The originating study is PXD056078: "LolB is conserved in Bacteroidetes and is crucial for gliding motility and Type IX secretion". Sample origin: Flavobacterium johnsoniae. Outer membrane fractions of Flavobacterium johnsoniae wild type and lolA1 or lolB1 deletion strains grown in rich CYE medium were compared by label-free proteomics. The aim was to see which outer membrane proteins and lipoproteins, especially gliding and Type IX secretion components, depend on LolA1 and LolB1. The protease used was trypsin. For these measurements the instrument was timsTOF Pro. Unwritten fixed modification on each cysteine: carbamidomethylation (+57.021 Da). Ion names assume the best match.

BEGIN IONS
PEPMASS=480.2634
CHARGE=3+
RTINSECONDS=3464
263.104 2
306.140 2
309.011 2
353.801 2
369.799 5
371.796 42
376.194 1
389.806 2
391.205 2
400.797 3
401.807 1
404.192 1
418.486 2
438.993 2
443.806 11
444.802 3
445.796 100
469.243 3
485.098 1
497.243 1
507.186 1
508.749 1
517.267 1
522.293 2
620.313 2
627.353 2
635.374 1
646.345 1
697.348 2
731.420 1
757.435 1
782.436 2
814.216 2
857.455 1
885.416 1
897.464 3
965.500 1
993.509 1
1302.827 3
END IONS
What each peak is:
522.29	y4
635.37	y5
782.44	y6
897.46	y7
Candidate: WNIKDFIDFIK
Estimated probability: 0.90
Mods: none
Elemental formula: C71H103N15O17